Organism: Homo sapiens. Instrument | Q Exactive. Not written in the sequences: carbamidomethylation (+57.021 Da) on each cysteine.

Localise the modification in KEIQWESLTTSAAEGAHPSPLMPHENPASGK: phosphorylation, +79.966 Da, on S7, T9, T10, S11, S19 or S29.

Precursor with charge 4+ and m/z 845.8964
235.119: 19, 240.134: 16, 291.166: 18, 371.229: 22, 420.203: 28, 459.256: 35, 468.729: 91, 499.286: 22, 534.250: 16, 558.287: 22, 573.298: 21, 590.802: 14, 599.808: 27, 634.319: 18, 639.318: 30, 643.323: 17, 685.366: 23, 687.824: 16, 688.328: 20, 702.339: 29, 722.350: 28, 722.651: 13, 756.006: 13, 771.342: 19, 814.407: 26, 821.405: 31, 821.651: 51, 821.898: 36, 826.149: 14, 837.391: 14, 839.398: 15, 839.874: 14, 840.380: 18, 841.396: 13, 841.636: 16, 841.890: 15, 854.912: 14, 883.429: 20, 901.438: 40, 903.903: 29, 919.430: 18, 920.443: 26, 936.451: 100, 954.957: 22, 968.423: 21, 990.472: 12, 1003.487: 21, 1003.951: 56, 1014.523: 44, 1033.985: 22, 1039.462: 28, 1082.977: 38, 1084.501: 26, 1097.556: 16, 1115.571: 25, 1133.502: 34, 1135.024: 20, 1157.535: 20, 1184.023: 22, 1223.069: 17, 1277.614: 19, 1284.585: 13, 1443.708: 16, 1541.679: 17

Fits S19, not S11: y17^2 at 903.903, b17^2 at 920.443 and y20^2 at 1039.462. The fragment evidence, y17^2 at 903.903, y20^2 at 1039.462 and y21^2 at 1082.977, agrees with S19 but not with T10. y17^2 at 903.903, y21^2 at 1082.977 and y22^2 at 1133.502: consistent with S19, not with T9. Site: S19. Peptide: KEIQWESLTTSAAEGAHPS(+79.97)PLMPHENPASGK.

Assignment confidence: 99%
Fragment annotation:
936.451	y9
468.729	y9^2
821.651	precursor-H3PO4^4+i
1014.523	b8
901.438	b7
1082.977	y21^2
821.898	precursor-H3PO4^4+2i
459.256	y5
1133.502	y22^2
821.405	precursor-H3PO4^4
639.318	y12^2
903.903	y17^2
702.339	y7
420.203	y8^2
722.350	y14-H3PO4^2
1039.462	y20^2
599.808	b10-H2O^2
814.407	b6
920.443	b17^2
1084.501	y22-H3PO4^2
1115.571	b9
685.366	b5
954.957	y19-H3PO4^2
371.229	b3
499.286	b4
1184.023	y23^2
1033.985	y21-H3PO4^2
558.287	b9^2
968.423	y18^2
573.298	y6
1003.487	b19-H3PO4^2
883.429	b7-H2O
1157.535	b21^2
235.119	HP internal
771.342	y14^2
291.166	y3
840.380	y15^2+i
919.430	y9-NH3
1223.069	b22^2
643.323	b11-H2O^2
1541.679	y14
1443.708	y14-H3PO4
534.250	y10^2
841.636	precursor-NH3^4
240.134	b2-H2O
1097.556	b9-H2O
839.398	y8
841.890	precursor-NH3^4+i
854.912	y17-H3PO4^2
839.874	y15^2
756.006	y22^3
841.396	precursor-H2O^4
990.472	y20-H3PO4^2